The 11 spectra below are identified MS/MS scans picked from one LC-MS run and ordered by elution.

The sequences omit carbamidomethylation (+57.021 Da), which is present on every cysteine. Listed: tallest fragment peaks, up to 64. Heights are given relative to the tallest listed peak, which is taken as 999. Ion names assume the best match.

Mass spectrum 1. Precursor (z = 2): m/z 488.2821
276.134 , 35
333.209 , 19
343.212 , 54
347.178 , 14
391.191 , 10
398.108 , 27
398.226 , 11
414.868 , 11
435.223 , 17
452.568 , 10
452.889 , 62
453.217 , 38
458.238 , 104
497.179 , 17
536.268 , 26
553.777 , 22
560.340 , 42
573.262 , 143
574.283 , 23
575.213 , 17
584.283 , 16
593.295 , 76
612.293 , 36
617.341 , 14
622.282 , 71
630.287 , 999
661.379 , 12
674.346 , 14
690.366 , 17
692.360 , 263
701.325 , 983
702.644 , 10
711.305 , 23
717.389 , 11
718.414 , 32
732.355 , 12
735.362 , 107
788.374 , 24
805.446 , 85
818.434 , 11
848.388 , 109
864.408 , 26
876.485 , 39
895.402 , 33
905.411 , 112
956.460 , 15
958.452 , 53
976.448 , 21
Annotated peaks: y_5 at 435.223; y_6 at 536.268; y_7 at 593.295; y_8-H2O at 674.346; y_8 at 692.360; y_9 at 805.446; y_10 at 876.485
Assignment: VAIVGTSGSGK [high, 90%]
Mods: none | Theoretical neutral mass: 974.5397 Da | Explained intensity: 13%

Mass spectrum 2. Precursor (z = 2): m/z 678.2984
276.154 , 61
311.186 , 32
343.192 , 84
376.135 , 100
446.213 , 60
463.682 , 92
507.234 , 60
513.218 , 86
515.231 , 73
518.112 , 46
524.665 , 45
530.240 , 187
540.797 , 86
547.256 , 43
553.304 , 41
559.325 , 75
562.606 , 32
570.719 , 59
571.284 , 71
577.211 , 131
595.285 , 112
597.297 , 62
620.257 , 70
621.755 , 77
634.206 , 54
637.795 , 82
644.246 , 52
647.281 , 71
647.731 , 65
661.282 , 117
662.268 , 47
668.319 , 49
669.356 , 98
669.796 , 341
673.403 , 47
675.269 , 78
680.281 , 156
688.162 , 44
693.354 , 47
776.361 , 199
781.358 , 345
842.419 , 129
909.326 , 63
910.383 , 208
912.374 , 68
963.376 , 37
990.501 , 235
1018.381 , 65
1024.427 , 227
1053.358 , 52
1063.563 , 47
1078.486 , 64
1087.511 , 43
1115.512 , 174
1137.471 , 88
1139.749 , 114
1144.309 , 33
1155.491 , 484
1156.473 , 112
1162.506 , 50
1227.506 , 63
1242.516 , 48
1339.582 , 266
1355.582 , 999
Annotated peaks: y_2 at 276.154; b_4 at 446.213; y_5 at 595.285; y_11^2+ at 621.755; y_8 at 910.383; y_9 at 1024.427; y_10-H2O at 1137.471; y_11 at 1242.516; precursor at 1355.582
Assignment: LSMNEDAM[+15.9949]ATEK [high, 90%]
Mods: oxidation on M8 | Theoretical neutral mass: 1354.5745 Da | Explained intensity: 26%

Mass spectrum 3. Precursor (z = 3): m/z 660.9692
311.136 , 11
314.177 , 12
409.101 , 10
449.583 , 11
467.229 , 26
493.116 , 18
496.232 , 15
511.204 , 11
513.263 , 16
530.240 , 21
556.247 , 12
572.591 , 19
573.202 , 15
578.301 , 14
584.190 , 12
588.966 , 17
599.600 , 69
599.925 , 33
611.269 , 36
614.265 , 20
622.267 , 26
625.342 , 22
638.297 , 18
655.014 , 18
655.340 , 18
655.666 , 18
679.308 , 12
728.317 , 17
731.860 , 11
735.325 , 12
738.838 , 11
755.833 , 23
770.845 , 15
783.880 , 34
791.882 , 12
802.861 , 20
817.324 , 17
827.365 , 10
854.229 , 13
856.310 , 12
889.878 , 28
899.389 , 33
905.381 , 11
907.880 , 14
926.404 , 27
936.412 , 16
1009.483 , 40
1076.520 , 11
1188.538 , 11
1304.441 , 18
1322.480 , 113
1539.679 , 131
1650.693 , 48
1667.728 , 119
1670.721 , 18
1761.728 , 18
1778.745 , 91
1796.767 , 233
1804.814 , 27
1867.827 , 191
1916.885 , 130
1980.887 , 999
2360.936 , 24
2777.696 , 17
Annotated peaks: b_3 at 314.177; b_5-NH3 at 496.232; b_5 at 513.263; y_4 at 530.240; y_14^3+ at 599.600; y_14-H2O^2+ at 889.878; y_7 at 905.381; b_9 at 1076.520; b_10-NH3 at 1188.538; y_12 at 1539.679; y_13-NH3 at 1650.693; y_13 at 1667.728; y_14-H2O at 1778.745; y_14 at 1796.767; y_15 at 1867.827; precursor at 1980.887
Assignment: LAEQAERYDEM[+15.9949]VDHMK [high, 85%]
Mods: oxidation on M11 | Theoretical neutral mass: 1979.8717 Da | Explained intensity: 65%

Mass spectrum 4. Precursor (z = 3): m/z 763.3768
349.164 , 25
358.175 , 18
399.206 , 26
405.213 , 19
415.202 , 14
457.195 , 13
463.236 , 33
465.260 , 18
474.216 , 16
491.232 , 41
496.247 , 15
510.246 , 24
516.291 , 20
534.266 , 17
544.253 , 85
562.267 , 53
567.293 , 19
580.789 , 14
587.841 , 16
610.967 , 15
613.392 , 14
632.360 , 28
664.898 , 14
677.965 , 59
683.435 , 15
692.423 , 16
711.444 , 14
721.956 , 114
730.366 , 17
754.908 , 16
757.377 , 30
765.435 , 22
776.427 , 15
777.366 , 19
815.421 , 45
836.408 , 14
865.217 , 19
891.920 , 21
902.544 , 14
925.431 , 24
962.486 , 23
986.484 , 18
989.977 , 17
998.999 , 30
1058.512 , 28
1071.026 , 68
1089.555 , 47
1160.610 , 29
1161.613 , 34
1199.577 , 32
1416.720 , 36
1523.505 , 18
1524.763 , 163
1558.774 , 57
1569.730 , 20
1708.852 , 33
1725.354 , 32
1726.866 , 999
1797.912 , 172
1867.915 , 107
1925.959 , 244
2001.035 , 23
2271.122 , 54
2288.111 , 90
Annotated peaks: a_6 at 463.236; b_6 at 491.232; a_7 at 534.266; b_7-H2O at 544.253; b_7 at 562.267; y_11^2+ at 580.789; y_5 at 632.360; b_9 at 730.366; precursor-H2O^3+ at 757.377; y_18^2+ at 815.421; b_13 at 986.484; y_23-H2O^2+ at 989.977; y_23^2+ at 998.999; y_25^2+ at 1071.026; y_10 at 1089.555; b_16 at 1199.577; y_15 at 1416.720; y_17 at 1558.774; y_19-H2O at 1708.852; y_19 at 1726.866; y_20 at 1797.912; y_22 at 1925.959
Assignment: FGSAGAAPAAAGGAAAGAEAEKVEEK [high, 90%]
Mods: none | Theoretical neutral mass: 2287.1081 Da | Explained intensity: 62% | Protein match: 60S acidic ribosomal protein P2 (AM587_10001221, W2LIJ2) | Residues: 65-90

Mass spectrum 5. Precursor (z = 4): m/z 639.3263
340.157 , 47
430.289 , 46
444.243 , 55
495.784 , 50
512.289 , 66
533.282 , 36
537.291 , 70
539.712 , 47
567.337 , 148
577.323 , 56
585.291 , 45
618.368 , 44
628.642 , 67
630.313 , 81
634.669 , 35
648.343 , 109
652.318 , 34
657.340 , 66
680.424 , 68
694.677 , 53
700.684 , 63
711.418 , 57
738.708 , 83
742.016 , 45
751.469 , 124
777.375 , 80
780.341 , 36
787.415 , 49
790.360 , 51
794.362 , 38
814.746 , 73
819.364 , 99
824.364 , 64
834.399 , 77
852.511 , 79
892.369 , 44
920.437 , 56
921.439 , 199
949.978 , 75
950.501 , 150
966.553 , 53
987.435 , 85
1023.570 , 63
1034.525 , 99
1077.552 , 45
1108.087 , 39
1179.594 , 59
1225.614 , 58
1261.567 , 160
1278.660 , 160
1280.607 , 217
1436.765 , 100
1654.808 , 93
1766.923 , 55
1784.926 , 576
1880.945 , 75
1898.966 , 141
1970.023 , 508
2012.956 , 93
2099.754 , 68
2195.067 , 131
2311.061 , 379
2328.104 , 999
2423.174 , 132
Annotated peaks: y_10^2+ at 512.289; y_5 at 567.337; b_5 at 585.291; y_19^3+ at 657.340; y_6 at 680.424; y_7 at 751.469; y_15^2+ at 787.415; y_8 at 852.511; y_18^2+ at 949.978; y_9 at 966.553; y_10 at 1023.570; y_14 at 1436.765; y_17-H2O at 1766.923; y_17 at 1784.926; y_18-H2O at 1880.945; y_18 at 1898.966; y_19 at 1970.023; y_21-H2O at 2195.067; y_22-NH3 at 2311.061; y_22 at 2328.104; y_23-H2O at 2423.174
Assignment: LLDNEANPNHANVEGNTALHLAAR [very high, 99%]
Mods: none | Theoretical neutral mass: 2553.2684 Da | Explained intensity: 55%

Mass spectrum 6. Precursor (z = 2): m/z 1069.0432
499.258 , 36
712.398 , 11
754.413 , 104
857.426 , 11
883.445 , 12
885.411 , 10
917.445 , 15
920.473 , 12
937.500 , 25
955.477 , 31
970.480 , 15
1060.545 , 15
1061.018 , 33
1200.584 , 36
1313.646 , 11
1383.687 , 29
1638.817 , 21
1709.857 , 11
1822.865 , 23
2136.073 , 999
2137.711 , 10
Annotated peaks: b_5 at 499.258; y_7 at 754.413; y_8 at 883.445; b_9-NH3 at 920.473; b_9 at 937.500; y_18^2+ at 955.477; y_9 at 970.480; y_11 at 1200.584; y_12 at 1313.646; b_13 at 1383.687; y_15 at 1638.817; y_16 at 1709.857
Assignment: VQAEAPDLIETSEPPQSPTK [high, 90%]
Mods: none | Theoretical neutral mass: 2136.0586 Da | Explained intensity: 23%

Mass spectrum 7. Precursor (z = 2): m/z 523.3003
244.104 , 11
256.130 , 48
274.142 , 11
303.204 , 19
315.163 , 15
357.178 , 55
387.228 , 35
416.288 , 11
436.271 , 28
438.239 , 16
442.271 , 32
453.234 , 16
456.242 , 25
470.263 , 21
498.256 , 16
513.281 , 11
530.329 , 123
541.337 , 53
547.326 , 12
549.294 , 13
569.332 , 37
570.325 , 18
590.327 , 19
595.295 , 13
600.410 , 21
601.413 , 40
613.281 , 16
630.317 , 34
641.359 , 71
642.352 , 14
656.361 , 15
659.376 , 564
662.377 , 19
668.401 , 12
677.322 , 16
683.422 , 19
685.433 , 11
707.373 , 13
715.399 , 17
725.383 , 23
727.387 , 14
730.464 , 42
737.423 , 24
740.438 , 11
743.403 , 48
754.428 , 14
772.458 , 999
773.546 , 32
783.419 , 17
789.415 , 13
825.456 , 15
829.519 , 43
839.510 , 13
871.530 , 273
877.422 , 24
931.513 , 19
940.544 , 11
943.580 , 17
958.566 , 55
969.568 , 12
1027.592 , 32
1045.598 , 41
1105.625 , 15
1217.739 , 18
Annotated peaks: b_3-H2O at 256.130; b_3 at 274.142; y_3 at 303.204; internal LEN at 357.178; b_4 at 387.228; y_4 at 416.288; y_8^2+ at 436.271; internal LENI at 470.263; b_5-H2O at 498.256; y_5 at 530.329; b_6-NH3 at 613.281; b_6 at 630.317; y_6-H2O at 641.359; y_6-NH3 at 642.352; y_6 at 659.376; a_7 at 715.399; b_7-H2O at 725.383; b_7 at 743.403; y_7 at 772.458; b_8-NH3 at 825.456; y_8 at 871.530; y_9-H2O at 940.544; y_9 at 958.566; precursor at 1045.598
Assignment: SSVLENIVGK [very high, 99%]
Mods: none | Theoretical neutral mass: 1044.5815 Da | Explained intensity: 76%

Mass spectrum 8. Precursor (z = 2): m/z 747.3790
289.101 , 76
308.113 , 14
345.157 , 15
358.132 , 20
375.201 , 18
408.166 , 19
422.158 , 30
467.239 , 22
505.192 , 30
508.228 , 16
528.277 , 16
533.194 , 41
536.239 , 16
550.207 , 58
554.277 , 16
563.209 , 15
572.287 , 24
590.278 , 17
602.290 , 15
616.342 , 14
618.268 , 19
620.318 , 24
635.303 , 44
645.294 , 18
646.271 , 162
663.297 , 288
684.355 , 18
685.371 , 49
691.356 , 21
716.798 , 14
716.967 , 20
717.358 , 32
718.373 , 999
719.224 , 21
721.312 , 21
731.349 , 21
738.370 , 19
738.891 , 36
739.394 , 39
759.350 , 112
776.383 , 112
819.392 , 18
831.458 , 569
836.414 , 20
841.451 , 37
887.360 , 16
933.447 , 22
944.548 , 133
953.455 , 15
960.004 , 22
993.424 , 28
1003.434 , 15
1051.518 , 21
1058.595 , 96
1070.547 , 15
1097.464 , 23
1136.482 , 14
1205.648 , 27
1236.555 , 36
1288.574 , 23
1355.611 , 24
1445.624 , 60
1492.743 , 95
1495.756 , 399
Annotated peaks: b_3 at 289.101; b_5-NH3 at 533.194; b_5 at 550.207; a_6 at 635.303; b_6-H2O at 645.294; b_6-NH3 at 646.271; b_6 at 663.297; y_8 at 718.373; precursor-H2O^2+ at 738.370; b_7-NH3 at 759.350; b_7 at 776.383; y_9 at 831.458; y_10 at 944.548; y_11 at 1058.595; y_12 at 1205.648
Assignment: GACFNIIPSSTGAAK [high, 90%]
Mods: only the fixed ones | Theoretical neutral mass: 1492.7344 Da | Explained intensity: 64%

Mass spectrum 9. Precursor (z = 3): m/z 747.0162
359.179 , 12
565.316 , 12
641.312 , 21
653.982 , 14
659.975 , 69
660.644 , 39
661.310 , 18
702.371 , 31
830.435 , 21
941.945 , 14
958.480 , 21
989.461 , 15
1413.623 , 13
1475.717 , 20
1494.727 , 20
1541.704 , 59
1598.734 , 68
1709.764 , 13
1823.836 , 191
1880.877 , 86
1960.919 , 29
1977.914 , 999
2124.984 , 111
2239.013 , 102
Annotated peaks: b_4 at 359.179; y_5 at 565.316; b_7 at 641.312; y_19^3+ at 659.975; y_6 at 702.371; y_8 at 830.435; y_10 at 958.480; y_19^2+ at 989.461; y_14 at 1541.704; y_15 at 1598.734; y_16-NH3 at 1709.764; y_17 at 1823.836; y_18 at 1880.877; y_19-NH3 at 1960.919; y_19 at 1977.914; y_20 at 2124.984
Assignment: GGFPGPQGPYYCGAGAHSVFGR [high, 90%]
Mods: only the fixed ones | Theoretical neutral mass: 2238.0065 Da | Explained intensity: 88%

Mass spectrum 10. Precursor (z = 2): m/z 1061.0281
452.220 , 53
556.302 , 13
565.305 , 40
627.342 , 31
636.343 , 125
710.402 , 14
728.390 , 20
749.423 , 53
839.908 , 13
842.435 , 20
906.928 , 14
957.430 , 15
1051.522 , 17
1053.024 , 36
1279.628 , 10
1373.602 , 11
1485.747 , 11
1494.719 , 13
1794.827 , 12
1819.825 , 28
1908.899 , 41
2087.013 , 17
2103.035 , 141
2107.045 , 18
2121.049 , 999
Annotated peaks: y_4 at 452.220; b_5 at 556.302; y_5 at 565.305; b_6 at 627.342; y_6 at 636.343; b_7 at 728.390; y_7 at 749.423; b_8 at 842.435; y_12 at 1279.628; y_14 at 1494.719; y_18 at 1908.899; precursor at 2121.049
Assignment: LVVDEATNDDNSVIALSM[+15.9949]AK [high, 90%]
Mods: oxidation on M18 | Theoretical neutral mass: 2120.0307 Da | Explained intensity: 80% | Protein match: Cell division control protein 48 (AM587_10011467, W2I822) | Residues: 22-41

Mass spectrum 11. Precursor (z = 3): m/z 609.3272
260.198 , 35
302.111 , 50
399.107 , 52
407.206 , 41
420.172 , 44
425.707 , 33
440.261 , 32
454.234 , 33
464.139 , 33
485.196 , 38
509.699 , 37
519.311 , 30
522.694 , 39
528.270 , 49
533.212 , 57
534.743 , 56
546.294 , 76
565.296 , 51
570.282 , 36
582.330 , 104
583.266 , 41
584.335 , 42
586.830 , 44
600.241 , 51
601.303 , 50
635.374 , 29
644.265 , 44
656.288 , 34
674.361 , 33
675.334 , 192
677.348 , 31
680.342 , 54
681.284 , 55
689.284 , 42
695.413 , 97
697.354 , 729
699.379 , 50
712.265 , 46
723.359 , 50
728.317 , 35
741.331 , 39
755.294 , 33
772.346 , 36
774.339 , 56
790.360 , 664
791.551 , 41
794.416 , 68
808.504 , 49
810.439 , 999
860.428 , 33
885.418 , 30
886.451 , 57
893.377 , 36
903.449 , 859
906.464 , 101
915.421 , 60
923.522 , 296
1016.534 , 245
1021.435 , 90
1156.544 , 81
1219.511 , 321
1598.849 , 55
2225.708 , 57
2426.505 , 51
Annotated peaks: y_2 at 260.198; internal PENL at 454.234; y_5 at 546.294; b_5-H2O at 565.296; y_6 at 675.334; b_6 at 697.354; y_7-H2O at 772.346; y_7 at 790.360; b_7 at 810.439; y_8 at 903.449; b_8 at 923.522; y_9 at 1016.534
Assignment: DLKPENLLLDENGDLK [high, 90%]
Mods: none | Theoretical neutral mass: 1824.9469 Da | Explained intensity: 60%

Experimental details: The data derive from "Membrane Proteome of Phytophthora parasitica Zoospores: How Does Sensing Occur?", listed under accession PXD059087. Taxonomy: Phytophthora nicotianae. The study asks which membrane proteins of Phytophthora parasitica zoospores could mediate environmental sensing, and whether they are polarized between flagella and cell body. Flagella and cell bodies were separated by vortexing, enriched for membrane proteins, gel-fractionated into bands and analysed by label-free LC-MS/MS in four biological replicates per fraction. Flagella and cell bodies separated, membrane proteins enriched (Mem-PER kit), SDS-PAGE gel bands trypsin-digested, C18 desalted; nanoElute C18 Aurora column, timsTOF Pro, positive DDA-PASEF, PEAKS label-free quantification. Sample details: material: zoospore flagella membrane fraction; time: zoospore stage; medium: V8 liquid medium, then 2% water agar for 7 days, zoospores released in water; extract: membrane-enriched (Mem-PER), SDS-PAGE gel band in-gel tryptic digest. Cleaved with trypsin. Source instrument: timsTOF Pro.